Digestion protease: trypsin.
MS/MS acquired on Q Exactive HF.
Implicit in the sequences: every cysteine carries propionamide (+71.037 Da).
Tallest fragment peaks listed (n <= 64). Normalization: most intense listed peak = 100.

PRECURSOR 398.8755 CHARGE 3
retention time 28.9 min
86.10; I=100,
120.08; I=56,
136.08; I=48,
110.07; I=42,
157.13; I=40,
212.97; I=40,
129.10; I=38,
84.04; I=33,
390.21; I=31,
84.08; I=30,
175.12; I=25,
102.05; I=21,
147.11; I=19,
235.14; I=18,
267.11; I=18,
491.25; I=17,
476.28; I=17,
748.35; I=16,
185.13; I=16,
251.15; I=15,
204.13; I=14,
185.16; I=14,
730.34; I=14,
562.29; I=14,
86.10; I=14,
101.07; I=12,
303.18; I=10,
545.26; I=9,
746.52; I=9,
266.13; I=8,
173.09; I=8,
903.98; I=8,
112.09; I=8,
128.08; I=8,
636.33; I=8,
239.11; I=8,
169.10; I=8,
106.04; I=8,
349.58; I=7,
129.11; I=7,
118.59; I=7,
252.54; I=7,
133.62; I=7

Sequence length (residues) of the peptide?
Residues: 11.

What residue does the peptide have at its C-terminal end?
Arginine, written R.

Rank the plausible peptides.
ALVYGEATSQR (99%)

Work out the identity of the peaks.
y1 = 175.12, y2 = 303.18, y3 = 390.21, y4 = 491.25, y5 = 562.29, y7 = 748.35, b2 = 185.13, y5-NH3 = 545.26, y7-H2O = 730.34, a2 = 157.13, immonium E-H2O = 84.04, immonium L/I = 86.10, immonium Q = 101.07, immonium E = 102.05, immonium R-NH3 = 112.09, immonium R = 129.11, immonium Y = 136.08

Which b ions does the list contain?
b2.

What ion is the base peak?
The peak at m/z 86.10 is immonium L/I: the immonium ion of leucine or isoleucine.

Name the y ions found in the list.
y1, y2, y3, y4, y5 and y7.

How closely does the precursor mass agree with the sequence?
Expected m/z 398.8753; deviation +0.5 ppm.